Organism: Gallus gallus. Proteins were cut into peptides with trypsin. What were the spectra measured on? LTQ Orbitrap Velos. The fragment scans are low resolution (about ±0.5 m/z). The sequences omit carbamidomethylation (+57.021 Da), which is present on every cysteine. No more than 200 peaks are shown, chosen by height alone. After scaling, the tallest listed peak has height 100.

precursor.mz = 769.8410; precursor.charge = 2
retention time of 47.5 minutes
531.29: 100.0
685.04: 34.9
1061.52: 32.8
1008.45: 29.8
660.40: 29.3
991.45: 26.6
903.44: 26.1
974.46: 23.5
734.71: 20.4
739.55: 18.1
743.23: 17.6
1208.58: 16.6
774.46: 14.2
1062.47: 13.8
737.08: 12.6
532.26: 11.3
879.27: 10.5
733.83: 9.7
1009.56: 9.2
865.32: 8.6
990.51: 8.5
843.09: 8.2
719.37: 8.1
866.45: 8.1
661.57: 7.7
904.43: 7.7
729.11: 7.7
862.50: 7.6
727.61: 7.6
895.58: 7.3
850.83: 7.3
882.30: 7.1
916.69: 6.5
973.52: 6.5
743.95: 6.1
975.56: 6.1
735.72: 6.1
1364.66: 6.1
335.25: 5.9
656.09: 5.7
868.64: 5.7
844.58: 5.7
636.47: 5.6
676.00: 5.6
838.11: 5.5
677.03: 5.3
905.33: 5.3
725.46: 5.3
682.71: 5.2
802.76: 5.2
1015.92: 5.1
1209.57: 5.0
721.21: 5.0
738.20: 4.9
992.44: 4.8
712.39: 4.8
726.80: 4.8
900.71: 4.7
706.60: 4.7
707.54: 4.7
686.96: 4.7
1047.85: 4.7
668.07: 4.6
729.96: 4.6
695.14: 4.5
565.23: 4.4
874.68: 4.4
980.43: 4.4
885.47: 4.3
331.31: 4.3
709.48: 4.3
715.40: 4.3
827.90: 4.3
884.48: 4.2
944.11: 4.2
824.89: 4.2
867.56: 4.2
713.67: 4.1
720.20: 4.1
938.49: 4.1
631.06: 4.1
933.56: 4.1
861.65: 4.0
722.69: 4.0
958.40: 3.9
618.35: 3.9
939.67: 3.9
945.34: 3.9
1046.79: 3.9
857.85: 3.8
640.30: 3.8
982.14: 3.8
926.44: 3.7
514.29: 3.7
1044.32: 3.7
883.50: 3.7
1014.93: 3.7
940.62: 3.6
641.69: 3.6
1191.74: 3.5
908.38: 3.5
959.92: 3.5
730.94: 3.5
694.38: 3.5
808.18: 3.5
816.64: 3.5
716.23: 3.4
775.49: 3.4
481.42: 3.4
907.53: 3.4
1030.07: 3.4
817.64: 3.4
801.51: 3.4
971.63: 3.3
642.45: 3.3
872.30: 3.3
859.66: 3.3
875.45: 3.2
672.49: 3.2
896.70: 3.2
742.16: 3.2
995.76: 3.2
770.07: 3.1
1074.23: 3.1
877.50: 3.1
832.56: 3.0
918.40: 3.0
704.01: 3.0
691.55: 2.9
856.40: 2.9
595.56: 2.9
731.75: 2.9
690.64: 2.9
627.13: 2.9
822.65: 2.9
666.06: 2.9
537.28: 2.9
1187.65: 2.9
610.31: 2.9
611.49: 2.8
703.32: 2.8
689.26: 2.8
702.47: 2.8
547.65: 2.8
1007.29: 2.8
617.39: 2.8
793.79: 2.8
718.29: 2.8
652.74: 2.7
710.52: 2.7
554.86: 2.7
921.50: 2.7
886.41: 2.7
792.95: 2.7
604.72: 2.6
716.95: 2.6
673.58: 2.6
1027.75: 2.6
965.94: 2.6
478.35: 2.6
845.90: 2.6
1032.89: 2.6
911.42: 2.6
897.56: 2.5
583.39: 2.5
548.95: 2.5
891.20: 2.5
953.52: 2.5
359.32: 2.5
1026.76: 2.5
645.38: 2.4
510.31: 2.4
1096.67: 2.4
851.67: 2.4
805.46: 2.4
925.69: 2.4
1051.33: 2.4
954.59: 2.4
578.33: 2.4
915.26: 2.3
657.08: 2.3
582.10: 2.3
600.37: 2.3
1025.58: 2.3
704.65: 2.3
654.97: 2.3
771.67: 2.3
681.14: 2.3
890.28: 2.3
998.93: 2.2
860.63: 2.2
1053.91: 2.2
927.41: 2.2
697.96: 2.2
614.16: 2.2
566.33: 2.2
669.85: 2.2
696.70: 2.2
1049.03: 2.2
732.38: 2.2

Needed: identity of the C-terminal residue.
Arginine [R].

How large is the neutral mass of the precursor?
Neutral mass = 2 × (m/z − 1.00728) = 1537.667 Da.

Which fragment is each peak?
y4 at 531.29 | y11++ at 685.04 | y9 at 1061.52 | b9 at 1008.45 | y5 at 660.40 | b9-NH3 at 991.45 | y7 at 903.44 | y8 at 974.46 | y10 at 1208.58 | y6 at 774.46 | y9 isotope at 1062.47 | y4 isotope at 532.26 | b8 at 879.27 | b9 isotope at 1009.56 | b9-H2O at 990.51 | y5 isotope at 661.57 | y7 isotope at 904.43 | y8 isotope at 975.56 | b12 at 1364.66 | y2 at 335.25 | y10 isotope at 1209.57 | b9-NH3 isotope at 992.44 | y7-H2O at 885.47 | b6-H2O at 618.35 | y6 isotope at 775.49 | a5 at 537.28

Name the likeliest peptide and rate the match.
GLCFSAENEPVCR
How sure: very strong, 99%

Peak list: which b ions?
b8, b9 and b12.